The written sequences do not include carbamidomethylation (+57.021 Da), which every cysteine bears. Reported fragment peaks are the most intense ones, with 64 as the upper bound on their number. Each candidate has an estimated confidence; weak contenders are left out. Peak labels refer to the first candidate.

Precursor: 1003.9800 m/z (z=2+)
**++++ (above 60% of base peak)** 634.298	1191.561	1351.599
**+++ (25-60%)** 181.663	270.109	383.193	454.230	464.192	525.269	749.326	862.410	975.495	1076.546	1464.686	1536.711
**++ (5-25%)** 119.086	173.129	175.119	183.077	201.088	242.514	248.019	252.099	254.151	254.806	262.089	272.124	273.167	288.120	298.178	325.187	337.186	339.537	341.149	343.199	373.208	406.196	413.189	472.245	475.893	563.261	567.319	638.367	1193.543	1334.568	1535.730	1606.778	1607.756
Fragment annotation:
ion	m/z
y1	175.119
y3	464.192
y4	563.261
y5	634.298
y6	749.326
y7	862.410
y8	975.495
y9	1076.546
y10	1191.561
y11	1351.599
y12	1464.686
y13	1535.730
y14	1606.778
b2	201.088
b3	288.120
b5	472.245
y11-NH3	1334.568
b2-H2O	183.077
b3-H2O	270.109
b4-H2O	383.193
b5-H2O	454.230
b6-H2O	525.269
int. ASIA	343.199
Rank 1: EASIAALCDTLIDAVCER
Match confidence: 0.99
Competing matches: none
Modified residues: only the fixed ones | Chemical formula: C82H139N23O31S2 | Error: +0.3 ppm | Backbone bonds with an ion: 15 of 17 | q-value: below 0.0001 | From protein: Steroid C26-monooxygenase (cyp142, P9WPL5) | Position in protein: 103-120 | Neutral mass: 2005.945 Da

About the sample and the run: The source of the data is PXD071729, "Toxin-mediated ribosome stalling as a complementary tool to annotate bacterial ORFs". The analysed material came from Mycobacterium tuberculosis H37Rv. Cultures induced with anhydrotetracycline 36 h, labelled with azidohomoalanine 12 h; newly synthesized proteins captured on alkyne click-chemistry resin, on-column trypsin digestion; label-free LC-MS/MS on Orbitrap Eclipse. Cleaved with trypsin. Instrument of acquisition: Orbitrap Eclipse.